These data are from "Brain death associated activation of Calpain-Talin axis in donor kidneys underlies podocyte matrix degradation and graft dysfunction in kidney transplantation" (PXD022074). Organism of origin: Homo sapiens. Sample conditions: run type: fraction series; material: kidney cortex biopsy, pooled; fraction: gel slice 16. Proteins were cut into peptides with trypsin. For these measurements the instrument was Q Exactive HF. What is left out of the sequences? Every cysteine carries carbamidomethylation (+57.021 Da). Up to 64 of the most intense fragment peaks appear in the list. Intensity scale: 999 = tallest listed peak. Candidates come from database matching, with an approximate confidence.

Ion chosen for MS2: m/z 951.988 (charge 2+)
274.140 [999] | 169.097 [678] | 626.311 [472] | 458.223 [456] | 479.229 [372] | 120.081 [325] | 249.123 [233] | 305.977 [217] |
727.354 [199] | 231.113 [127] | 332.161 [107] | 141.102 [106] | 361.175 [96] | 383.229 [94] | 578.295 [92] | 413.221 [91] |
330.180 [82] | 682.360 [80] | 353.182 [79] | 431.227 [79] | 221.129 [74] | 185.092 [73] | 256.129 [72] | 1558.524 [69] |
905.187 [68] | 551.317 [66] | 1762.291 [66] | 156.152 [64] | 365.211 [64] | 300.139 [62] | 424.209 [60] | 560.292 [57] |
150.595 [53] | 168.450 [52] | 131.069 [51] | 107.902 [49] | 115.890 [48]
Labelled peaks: 274.140 y3, 361.175 y4, 458.223 y5, 626.311 y7, 727.354 y8, 249.123 b2, 256.129 y3-18, 231.113 b2-18, 479.229 b4-18, 578.295 b5-18, 221.129 a2, 141.102 PA-28 internal, 169.097 PA internal, 185.092 PS internal, 300.139 PAM internal, 353.182 PAPS internal, 383.229 PALT internal, 413.221 MPAL internal, 551.317 PALTPA internal, 120.081 F immonium
Potential peptides: {"FTFTVPAMPALTPAPSPAS": "90%"}
Mods: none | Monoisotopic mass: 1901.9597 Da | Explained intensity: 79% | Bonds covered: 6 of 18 | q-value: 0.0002 | Measured neutral mass: 1901.961 Da